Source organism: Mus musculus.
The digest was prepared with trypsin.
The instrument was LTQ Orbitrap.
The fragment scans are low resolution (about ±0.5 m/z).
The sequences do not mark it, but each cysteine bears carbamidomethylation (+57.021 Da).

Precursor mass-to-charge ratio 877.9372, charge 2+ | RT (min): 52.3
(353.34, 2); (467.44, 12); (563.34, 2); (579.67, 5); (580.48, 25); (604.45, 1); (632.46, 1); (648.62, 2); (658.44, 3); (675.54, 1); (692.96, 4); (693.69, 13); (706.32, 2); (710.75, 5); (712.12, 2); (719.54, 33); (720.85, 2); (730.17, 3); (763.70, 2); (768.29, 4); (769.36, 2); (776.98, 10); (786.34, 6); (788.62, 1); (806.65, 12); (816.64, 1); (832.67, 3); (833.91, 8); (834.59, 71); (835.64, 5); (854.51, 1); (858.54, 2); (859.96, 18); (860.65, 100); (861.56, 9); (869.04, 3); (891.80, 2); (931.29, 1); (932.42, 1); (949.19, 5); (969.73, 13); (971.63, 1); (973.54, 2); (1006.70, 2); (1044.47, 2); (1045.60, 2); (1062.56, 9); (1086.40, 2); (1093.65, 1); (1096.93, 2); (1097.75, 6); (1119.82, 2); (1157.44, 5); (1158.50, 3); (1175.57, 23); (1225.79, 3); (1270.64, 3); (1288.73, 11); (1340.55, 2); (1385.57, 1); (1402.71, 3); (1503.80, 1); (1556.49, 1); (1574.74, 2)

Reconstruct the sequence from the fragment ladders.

In neutral form, the 2+ precursor at m/z 877.9372 has a mass of 1753.860 Da.

The y series goes from the C-terminus, and its starting value is water plus a proton (19.018):
y? 353.34: +334.32 = a gap, not read here
y? 467.44: +114.10 = N
y? 580.48: +113.04 = L/I
y? 693.69: +113.21 = L/I
y? 806.65: +112.96 = L/I
y? 969.73: +163.08 = Y
y? 1097.75: +128.02 = K/Q
y? 1225.79: +128.04 = K/Q
From the last y ion to the intact peptide (MH+): 529.08 = a gap, not read here

From the N-terminus, the b series, with one proton (1.007) as its origin:
b? 658.44: +657.43 = a gap, not read here
b? 786.34: +127.90 = K/Q
b? 1062.56: +276.22 = a gap (could be E + F, or E + M(+15.99), or L/I + Y, in either order)
b? 1175.57: +113.01 = L/I
b? 1288.73: +113.16 = L/I
b? 1402.71: +113.98 = N
b? 1503.80: +101.09 = T
b? 1574.74: +70.94 = A
Gap from the last b ion to MH+ - H2O: 162.12 = a gap, not read here

Reading, N- to C-terminus: {529.08}(K/Q)(K/Q)YLLLNTA{162.12} (unresolved stretches are given as masses). L stands for leucine or isoleucine, which have the same mass.

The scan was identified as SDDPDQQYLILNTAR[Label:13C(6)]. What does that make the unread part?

529.08 = SDDPD (calculated 529.166)
162.12 = R[Label:13C(6)] (calculated 162.121)
Total: 1753.858 Da calculated, 1753.860 Da from the precursor.

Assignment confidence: very high, 99%
Labelled peaks: 353.34 [y3], 467.44 [y4], 580.48 [y5], 658.44 [b6], 693.69 [y6], 719.54 [y12++], 776.98 [y13++], 786.34 [b7], 806.65 [y7], 834.59 [y14++], 869.04 [p-H2O++], 969.73 [y8], 1044.47 [b9-H2O], 1062.56 [b9], 1097.75 [y9], 1175.57 [b10], 1225.79 [y10], 1270.64 [b11-H2O], 1288.73 [b11], 1402.71 [b12], 1503.80 [b13], 1574.74 [b14]